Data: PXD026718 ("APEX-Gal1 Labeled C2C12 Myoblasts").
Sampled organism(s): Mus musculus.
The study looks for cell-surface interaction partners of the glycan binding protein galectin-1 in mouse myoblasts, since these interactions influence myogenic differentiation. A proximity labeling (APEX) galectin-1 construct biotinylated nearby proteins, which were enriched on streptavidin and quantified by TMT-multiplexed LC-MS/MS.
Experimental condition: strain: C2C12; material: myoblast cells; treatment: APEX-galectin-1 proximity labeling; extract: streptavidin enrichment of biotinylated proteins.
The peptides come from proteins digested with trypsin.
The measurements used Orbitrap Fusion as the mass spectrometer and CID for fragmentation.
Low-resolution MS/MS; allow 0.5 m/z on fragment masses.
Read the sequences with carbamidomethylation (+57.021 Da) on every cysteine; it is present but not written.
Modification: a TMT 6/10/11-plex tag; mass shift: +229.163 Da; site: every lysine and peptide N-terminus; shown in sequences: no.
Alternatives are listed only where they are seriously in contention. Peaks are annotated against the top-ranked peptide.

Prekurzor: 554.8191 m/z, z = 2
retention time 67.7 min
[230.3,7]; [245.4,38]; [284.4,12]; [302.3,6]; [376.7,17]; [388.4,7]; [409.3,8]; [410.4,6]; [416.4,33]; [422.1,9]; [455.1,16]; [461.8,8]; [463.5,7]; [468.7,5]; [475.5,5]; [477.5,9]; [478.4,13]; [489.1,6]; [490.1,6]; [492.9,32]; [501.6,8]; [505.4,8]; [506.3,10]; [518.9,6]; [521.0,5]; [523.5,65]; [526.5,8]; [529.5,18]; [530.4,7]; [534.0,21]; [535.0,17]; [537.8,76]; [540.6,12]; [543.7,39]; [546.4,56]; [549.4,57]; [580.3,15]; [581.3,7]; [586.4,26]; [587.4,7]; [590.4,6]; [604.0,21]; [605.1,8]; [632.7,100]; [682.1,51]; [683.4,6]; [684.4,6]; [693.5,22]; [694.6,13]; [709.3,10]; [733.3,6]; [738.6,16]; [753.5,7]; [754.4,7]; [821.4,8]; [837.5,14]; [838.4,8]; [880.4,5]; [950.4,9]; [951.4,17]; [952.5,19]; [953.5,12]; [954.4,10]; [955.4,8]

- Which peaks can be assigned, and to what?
  523.5: y5
580.3: y6
693.5: y7
416.4: b2
529.5: b3
586.4: b4
683.4: b5
837.5: b7
409.3: y4-NH3
505.4: y5-H2O
506.3: y5-NH3
388.4: a2
530.4: b3 isotope
581.3: y6 isotope
587.4: b4 isotope
694.6: y7 isotope
838.4: b7 isotope

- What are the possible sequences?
  GEIGPPGPR
Estimated confidence: very strong

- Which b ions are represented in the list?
  b2, b3, b4, b5 and b7.

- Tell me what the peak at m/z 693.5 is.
  Peak at m/z 693.5, assigned y7: the last 7 residues (IGPPGPR), charge 1+.